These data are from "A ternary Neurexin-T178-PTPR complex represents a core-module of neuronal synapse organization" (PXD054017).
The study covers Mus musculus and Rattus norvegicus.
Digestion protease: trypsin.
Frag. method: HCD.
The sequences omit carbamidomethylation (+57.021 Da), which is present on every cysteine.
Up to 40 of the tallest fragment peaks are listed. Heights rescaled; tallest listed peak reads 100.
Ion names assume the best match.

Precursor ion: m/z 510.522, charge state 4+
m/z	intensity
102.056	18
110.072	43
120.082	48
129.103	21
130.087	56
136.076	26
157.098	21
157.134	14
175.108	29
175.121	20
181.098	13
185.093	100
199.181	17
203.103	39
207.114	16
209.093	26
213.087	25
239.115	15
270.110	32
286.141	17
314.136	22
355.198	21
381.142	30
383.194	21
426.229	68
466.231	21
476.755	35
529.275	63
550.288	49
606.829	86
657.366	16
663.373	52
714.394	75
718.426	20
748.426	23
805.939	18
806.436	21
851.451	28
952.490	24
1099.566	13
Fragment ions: imm E 102.056 | imm H 110.072 | imm F 120.082 | a2 175.108 | y1 175.121 | b2-H2O 185.093 | b2 203.103 | int(PN(+0.98)) 213.087 | int(TH) 239.115 | int(PN(+0.98)G) 270.110 | int(N(+0.98)GL) 286.141 | b3-H2O 314.136 | int(PN(+0.98)GL) 383.194 | y7²⁺ 426.229 | y8²⁺ 476.755 | y4 529.275 | y9²⁺ 550.288 | y10²⁺ 606.829 | y5 657.366 | y11²⁺ 663.373 | y6 714.394 | y13²⁺ 748.426 | y14²⁺ 805.939 | y14²⁺ 13C 806.436 | y7 851.451 | y9 1099.566
Proposed peptide: TTEPN(+0.98)GLILFTHGKPQER (98%)
PTMs: deamidation on N5; Molecular formula: C90H143N25O29; Monoisotopic mass: 2038.0484 Da; Backbone bonds with an ion: 12 of 17; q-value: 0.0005; Measured neutral mass: 2038.059 Da; Order not shown by the fragments: E3-P4, G6-L7, P15-E17